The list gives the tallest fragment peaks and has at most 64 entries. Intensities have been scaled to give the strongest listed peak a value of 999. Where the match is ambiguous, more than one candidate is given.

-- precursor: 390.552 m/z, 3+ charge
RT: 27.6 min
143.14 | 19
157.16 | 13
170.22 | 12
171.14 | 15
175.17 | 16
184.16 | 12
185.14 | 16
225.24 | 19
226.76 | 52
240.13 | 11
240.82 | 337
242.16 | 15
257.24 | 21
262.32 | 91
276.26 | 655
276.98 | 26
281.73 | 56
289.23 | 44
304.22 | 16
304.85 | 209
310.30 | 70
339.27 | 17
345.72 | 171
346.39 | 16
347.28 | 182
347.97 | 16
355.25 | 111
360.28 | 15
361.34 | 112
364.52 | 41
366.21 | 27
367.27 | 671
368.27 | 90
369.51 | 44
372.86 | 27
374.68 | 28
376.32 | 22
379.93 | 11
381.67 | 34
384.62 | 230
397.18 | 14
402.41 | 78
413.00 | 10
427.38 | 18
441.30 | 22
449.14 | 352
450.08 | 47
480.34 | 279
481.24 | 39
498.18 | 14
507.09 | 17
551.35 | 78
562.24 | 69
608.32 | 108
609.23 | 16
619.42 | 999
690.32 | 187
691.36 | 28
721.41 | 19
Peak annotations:
* 240.82 = b2²⁺
* 276.26 = b3²⁺
* 281.73 = y4²⁺
* 289.23 = y2
* 304.85 = b4²⁺
* 310.30 = y5²⁺
* 345.72 = y6²⁺
* 361.34 = b5²⁺
* 367.27 = b1
* 368.27 = b1 M+1
* 384.62 = prec-H2O³⁺
* 402.41 = y7²⁺
* 441.30 = b6²⁺
* 449.14 = y3
* 450.08 = y3 M+1
* 480.34 = b2
* 481.24 = b2 M+1
* 551.35 = b3
* 562.24 = y4
* 608.32 = b4
* 609.23 = b4 M+1
* 619.42 = y5
* 690.32 = y6
* 691.36 = y6 M+1
Best match: [TMT6plex]-HIAGLC[Carbamidomethyl]NR, firm
Monoisotopic mass: 1168.6338 Da
Matched intensity: 83%
Precursor neutral mass: 1168.634 Da

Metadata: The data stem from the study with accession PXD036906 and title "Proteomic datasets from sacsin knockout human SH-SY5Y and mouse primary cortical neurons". The sample was obtained from Mus musculus. Digested with trypsin. The spectra were recorded with CID fragmentation. The fragment scans are low resolution (about ±0.5 m/z).